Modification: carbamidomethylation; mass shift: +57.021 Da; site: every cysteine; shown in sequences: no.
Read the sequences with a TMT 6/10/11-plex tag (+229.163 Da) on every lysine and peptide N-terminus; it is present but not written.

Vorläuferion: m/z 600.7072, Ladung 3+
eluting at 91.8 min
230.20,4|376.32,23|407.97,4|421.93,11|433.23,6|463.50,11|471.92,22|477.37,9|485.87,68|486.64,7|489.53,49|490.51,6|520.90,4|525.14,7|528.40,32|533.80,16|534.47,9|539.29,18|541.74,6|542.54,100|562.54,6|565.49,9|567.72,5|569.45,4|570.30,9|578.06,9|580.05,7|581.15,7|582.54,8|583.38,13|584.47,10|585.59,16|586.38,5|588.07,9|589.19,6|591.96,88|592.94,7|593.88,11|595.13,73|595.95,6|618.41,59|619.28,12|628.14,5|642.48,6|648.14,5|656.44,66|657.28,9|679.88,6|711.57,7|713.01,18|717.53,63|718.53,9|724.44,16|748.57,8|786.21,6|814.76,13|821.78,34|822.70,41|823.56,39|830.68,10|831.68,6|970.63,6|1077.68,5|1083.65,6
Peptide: RTLQNQLVELK [very high, 99%]
Calculated mass: 1799.1035 Da
Share of listed intensity explained: 58%
Backbone bonds with an ion: 6 of 10
Source protein: Microtubule-actin cross-linking factor 1, isoforms 1/2/3/4/5 (MACF1, Q9UPN3)
Position in protein: 4876-4886
Order taken from the database: R1-N5
Assigned peaks:
376.32	y1
489.53	y2
618.41	y3
717.53	y4
830.68	y5
421.93	b5^2
970.63	b6
485.87	b6^2
1083.65	b7
542.54	b7^2
591.96	b8^2
656.44	b9^2
713.01	b10^2
711.57	b4-NH3
595.13	precursor-H2O^3
490.51	y2+i
619.28	y3+i
718.53	y4+i
831.68	y5+i

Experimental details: Organism: Homo sapiens. Cleaved with trypsin. Precursors were fragmented using CID; instrument: Orbitrap Fusion Lumos. Fragment masses are of low resolution, good to about 0.5 m/z.